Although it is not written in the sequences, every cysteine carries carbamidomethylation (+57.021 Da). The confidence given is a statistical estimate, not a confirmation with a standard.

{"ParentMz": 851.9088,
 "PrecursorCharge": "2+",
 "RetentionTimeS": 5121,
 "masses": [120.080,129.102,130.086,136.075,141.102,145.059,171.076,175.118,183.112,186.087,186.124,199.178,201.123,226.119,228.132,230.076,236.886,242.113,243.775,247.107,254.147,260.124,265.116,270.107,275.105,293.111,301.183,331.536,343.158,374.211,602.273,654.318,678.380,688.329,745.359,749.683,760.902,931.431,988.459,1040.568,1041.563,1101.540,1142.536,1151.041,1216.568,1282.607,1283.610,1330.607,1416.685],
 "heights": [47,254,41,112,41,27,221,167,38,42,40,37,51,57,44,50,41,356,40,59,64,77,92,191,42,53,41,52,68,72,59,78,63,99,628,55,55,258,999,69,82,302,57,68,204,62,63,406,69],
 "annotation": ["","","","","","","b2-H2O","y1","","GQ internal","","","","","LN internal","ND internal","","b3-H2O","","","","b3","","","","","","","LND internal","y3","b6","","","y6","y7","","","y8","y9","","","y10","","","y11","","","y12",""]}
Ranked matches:
#1 TSALNDLGWGGQEAQR (99%)
Mods: none
Calculated mass: 1701.8071 Da
Bonds covered: 10 of 15
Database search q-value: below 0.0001
Protein's organism: Mytilus edulis
Neutral mass: 1701.803 Da
Order not fixed by the main ion series: T1-A3, G11-E13, A14-Q15

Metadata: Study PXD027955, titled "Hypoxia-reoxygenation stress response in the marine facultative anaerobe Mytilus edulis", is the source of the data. The sample material stems from Mytilus edulis. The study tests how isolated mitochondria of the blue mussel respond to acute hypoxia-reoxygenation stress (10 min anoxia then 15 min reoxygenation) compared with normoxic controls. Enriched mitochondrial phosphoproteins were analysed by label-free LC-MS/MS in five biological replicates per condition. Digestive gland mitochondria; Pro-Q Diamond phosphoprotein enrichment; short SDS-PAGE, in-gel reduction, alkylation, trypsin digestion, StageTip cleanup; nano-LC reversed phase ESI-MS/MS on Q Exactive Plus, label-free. The sample: material: digestive gland mitochondria; extract: phosphoprotein enrichment; treatment: hypoxia-reoxygenation (10 min anoxia, 15 min reoxygenation). Enzyme used for proteolysis: trypsin.